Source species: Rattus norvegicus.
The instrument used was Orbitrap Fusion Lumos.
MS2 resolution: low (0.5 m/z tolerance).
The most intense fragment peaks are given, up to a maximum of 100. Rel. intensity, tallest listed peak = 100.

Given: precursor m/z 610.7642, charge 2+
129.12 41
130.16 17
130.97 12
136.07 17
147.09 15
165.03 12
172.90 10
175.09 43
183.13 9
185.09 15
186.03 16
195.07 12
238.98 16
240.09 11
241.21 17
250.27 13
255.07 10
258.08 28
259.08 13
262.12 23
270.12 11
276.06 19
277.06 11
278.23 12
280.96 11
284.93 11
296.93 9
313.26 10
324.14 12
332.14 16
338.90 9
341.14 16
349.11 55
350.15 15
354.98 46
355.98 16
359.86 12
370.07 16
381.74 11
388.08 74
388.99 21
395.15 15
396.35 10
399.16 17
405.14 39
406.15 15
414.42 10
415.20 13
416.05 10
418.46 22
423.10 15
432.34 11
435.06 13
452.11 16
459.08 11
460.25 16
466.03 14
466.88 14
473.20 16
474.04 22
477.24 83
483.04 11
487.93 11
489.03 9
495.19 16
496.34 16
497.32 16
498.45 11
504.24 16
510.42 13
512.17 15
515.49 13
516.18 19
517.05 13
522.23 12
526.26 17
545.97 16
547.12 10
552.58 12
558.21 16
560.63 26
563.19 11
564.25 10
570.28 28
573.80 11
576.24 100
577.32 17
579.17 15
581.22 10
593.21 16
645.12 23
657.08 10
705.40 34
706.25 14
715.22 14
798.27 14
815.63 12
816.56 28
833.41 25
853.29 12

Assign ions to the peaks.
- 175.09: y1
- 262.12: y2
- 332.14: y3-NH3
- 349.11: y3
- 350.15: y3 iso1
- 370.07: b3-H2O
- 388.08: b3
- 388.99: b3 iso1
- 477.24: y4
- 516.18: b4
- 576.24: y5
- 577.32: y5 iso1
- 645.12: b5
- 705.40: y6
- 706.25: y6 iso1
- 833.41: y7

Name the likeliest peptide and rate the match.
[-17.0265]-QEM[+15.9949]QEVQSSR
Estimated probability: 0.99

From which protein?
Heterogeneous nuclear ribonucleoproteins A2/B1 (Hnrnpa2b1, A7VJC2), residues 191 to 200.

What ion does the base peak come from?
The peak at m/z 576.24 comes from y5, that is, the last 5 residues (VQSSR), charge 1+.

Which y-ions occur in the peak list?
y1, y2, y3, y4, y5, y6 and y7.

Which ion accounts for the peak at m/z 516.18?
That peak, m/z 516.18, is b4: the first 4 residues (QEMQ), charge 1+.